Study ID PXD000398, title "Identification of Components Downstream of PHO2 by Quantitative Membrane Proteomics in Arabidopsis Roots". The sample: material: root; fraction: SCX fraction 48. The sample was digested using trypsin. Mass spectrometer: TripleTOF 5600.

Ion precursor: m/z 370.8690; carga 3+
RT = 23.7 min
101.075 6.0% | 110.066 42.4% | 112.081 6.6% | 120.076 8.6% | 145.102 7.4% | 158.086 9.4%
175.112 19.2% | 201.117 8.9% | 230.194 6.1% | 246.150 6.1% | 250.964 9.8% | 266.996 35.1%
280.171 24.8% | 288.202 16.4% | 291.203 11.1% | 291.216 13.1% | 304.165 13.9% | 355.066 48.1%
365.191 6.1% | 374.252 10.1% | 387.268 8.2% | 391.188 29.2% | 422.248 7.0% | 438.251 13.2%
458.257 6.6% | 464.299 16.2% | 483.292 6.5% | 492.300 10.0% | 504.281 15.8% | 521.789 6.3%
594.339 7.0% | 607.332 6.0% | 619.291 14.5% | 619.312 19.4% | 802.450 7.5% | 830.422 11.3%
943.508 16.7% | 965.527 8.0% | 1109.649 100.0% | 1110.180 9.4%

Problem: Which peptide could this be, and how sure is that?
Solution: (+144.10)-LPHDISER
Posterior probability: 0.95

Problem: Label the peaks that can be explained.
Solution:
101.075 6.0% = unknown | 110.066 42.4% = unknown | 112.081 6.6% = unknown | 120.076 8.6% = unknown | 145.102 7.4% = unknown | 158.086 9.4% = unknown
175.112 19.2% = unknown | 201.117 8.9% = unknown | 230.194 6.1% = a1 | 246.150 6.1% = unknown | 250.964 9.8% = unknown | 266.996 35.1% = unknown
280.171 24.8% = unknown | 288.202 16.4% = unknown | 291.203 11.1% = unknown | 291.216 13.1% = unknown | 304.165 13.9% = y2 | 355.066 48.1% = unknown
365.191 6.1% = precursor-NH3³⁺ | 374.252 10.1% = unknown | 387.268 8.2% = unknown | 391.188 29.2% = y3 | 422.248 7.0% = unknown | 438.251 13.2% = unknown
458.257 6.6% = unknown | 464.299 16.2% = unknown | 483.292 6.5% = unknown | 492.300 10.0% = b3 | 504.281 15.8% = y4 | 521.789 6.3% = unknown
594.339 7.0% = unknown | 607.332 6.0% = b4 | 619.291 14.5% = unknown | 619.312 19.4% = y5 | 802.450 7.5% = unknown | 830.422 11.3% = unknown
943.508 16.7% = unknown | 965.527 8.0% = unknown | 1109.649 100.0% = unknown | 1110.180 9.4% = unknown

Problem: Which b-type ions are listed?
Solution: b3 and b4.

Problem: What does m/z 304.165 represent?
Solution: The ion y2 gives the peak at m/z 304.165; it corresponds to the last 2 residues (ER), charge 1+.

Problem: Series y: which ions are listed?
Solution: y2, y3, y4 and y5.